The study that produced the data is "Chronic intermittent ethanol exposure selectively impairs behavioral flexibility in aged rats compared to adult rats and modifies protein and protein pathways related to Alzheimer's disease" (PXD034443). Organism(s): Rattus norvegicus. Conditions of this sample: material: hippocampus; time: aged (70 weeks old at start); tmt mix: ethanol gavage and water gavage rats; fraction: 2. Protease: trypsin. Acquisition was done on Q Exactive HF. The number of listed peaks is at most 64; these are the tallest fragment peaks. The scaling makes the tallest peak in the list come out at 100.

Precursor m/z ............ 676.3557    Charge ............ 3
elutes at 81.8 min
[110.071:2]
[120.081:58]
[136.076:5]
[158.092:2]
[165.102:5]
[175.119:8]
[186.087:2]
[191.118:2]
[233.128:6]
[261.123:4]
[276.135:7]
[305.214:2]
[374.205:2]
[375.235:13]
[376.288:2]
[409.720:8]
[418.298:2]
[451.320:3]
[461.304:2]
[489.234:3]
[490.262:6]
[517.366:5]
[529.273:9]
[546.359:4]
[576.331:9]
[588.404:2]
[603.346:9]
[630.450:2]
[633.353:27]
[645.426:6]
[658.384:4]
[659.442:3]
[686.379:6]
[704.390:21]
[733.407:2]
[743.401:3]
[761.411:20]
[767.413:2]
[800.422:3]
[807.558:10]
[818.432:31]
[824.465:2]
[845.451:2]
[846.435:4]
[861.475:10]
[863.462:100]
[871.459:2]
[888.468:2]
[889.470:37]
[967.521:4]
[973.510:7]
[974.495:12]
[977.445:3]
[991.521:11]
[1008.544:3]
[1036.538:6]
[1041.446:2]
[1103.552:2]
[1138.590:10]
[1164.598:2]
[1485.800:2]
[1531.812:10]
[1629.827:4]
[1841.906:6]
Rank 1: (+304.21)-VGDGAGGAFQPYLDSLR - 0.99
Molecular formula: C84[13C]7H140N22[15N]2O28
Monoisotopic mass: 2026.0444 Da
Explained intensity: 81%
Order not shown by the fragments: V1-G2, P11-Y12, S15-L16
Fragment assignments: imm F 120.08, imm Y 136.08, y(1)-NH3 158.09, y(1) 175.12, int GAG 186.09, int PY-CO 233.13, int PY 261.12, int FQ 276.14, whole tag 305.21, int PYL 374.21, y(3) 375.24, a(1) 376.29, b(2) 461.30, int PYLD 489.23, y(4) 490.26, b(3) 576.33, y(5) 603.35, b(4) 633.35, b(5)-H2O 686.38, b(5) 704.39, b(6)-H2O 743.40, b(6) 761.41, b(7)-H2O 800.42, b(7) 818.43, y(7)-H2O 845.45, y(7)-NH3 846.44, a(8) 861.48, y(7) 863.46, b(8)-H2O 871.46, b(8) 889.47, y(8)-H2O 973.51, y(8)-NH3 974.50, y(8) 991.52, a(9) 1008.54, b(9) 1036.54, y(9) 1138.59, b(10) 1164.60